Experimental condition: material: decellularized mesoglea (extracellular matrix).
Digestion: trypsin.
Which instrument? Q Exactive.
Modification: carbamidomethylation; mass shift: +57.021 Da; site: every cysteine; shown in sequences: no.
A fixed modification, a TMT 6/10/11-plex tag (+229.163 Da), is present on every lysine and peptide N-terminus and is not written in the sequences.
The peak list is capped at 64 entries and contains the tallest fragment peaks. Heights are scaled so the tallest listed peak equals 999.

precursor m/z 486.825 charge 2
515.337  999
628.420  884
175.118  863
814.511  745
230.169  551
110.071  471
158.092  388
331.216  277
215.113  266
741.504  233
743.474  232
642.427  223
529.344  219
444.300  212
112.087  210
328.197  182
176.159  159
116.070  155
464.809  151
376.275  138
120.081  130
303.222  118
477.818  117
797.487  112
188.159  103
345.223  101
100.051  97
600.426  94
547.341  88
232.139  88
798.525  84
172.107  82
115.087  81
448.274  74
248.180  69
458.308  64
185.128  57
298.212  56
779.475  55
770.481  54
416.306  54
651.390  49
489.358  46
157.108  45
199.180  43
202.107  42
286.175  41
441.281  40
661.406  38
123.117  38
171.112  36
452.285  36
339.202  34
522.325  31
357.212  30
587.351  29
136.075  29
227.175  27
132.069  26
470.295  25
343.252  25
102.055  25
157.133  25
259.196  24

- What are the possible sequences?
  TIAILGR (confidence 99%)

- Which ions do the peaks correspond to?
  immonium R-NH3 at 112.087, y1-H2O at 157.108, internal IA-CO at 157.133, y1-NH3 at 158.092, internal LG at 171.112, y1 at 175.118, internal IA at 185.128, internal IL-CO at 199.180, y2-NH3 at 215.113, internal IL at 227.175, whole tag at 230.169, y2 at 232.139, internal IAI at 298.212, a1 at 303.222, y3-NH3 at 328.197, b1 at 331.216, y3 at 345.223, a2 at 416.306, y4-NH3 at 441.281, b2 at 444.300, y4 at 458.308, prec-H2O^2 at 477.818, b3 at 515.337, y5 at 529.344, a4 at 600.426, b4 at 628.420, y6 at 642.427, b5 at 741.504, b6 at 798.525